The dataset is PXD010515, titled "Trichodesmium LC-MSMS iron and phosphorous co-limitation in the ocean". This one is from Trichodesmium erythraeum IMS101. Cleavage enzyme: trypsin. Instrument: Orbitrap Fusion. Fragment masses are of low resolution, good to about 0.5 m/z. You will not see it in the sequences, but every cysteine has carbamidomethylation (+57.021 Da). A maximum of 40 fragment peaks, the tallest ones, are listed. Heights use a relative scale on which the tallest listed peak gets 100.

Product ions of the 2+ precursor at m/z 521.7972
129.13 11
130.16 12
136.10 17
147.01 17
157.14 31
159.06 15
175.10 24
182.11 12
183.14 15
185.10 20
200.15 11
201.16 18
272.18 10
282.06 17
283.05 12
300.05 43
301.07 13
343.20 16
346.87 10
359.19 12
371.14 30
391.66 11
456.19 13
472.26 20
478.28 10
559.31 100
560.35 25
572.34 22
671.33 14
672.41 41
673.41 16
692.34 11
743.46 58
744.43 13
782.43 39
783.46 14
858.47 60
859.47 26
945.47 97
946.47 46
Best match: PSDAISIALR
Estimated probability: 99%
Runners-up: none close
Modified residues: none
Formula: C45H79N13O15
Mass error: -1.9 ppm
Share of listed intensity explained: 72%
Bond coverage: 8 of 9
Source protein: BFN domain-containing protein (Tery_2568, Q111Q7)
Species: Trichodesmium erythraeum
Residues the ladder does not order: A8-L9
Peak annotations:
- 157.14: a(2)
- 175.10: y(1)
- 185.10: b(2)
- 272.18: a(3)
- 282.06: b(3)-H2O
- 300.05: b(3)
- 343.20: a(4)
- 359.19: y(3)
- 371.14: b(4)
- 456.19: a(5)
- 472.26: y(4)
- 559.31: y(5)
- 560.35: y(5) 13C
- 672.41: y(6)
- 673.41: y(6) 13C
- 743.46: y(7)
- 744.43: y(7) 13C
- 858.47: y(8)
- 859.47: y(8) 13C
- 945.47: y(9)
- 946.47: y(9) 13C